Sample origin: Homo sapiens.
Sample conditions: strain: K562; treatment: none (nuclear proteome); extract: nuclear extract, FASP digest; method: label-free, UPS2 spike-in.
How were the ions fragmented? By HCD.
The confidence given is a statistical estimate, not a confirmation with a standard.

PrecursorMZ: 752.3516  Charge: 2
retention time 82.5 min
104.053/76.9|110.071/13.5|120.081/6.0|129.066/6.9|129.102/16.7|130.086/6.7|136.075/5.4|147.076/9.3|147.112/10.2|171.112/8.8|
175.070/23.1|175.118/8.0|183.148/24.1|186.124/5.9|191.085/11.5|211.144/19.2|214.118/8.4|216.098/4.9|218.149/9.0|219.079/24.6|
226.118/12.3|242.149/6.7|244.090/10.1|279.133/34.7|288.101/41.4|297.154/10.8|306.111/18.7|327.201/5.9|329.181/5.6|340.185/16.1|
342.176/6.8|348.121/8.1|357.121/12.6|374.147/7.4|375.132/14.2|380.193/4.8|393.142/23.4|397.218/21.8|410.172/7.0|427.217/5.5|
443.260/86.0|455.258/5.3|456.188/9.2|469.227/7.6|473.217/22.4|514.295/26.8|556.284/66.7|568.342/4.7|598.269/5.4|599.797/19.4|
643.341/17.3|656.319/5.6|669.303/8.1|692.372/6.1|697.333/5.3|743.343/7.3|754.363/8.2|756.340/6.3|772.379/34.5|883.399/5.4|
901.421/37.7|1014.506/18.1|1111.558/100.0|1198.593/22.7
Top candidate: SSMSPLEEEAPQAK
How sure: near certain
Modifications: none
Precursor mass error: -2.4 ppm
Source protein: Symplekin (SYMPK, Q92797)
Residues: 507-520
Neutral mass: 1502.689 Da
Order not shown by the fragments: P11-Q12
Matched peaks: 104.053 [immonium M] | 129.102 [y1-18] | 130.086 [y1-17] | 147.076 [a2] | 147.112 [y1] | 175.070 [b2] | 183.148 [PL-28 internal] | 191.085 [SM-28 internal] | 211.144 [PL internal] | 218.149 [y2] | 219.079 [SM internal] | 226.118 [PQ internal] | 288.101 [b3-18] | 297.154 [APQ internal] | 306.111 [b3] | 329.181 [y3-17] | 340.185 [PLE internal] | 375.132 [b4-18] | 393.142 [b4] | 427.217 [SPLE internal] | 443.260 [y4] | 469.227 [PLEE internal] | 514.295 [y5] | 556.284 [y10^2] | 598.269 [PLEEE internal] | 599.797 [y11^2] | 643.341 [y6] | 656.319 [y12-18^2] | 669.303 [PLEEEA internal] | 743.343 [p-18^2] | 754.363 [y7-18] | 772.379 [y7] | 901.421 [y8] | 1014.506 [y9] | 1111.558 [y10] | 1198.593 [y11]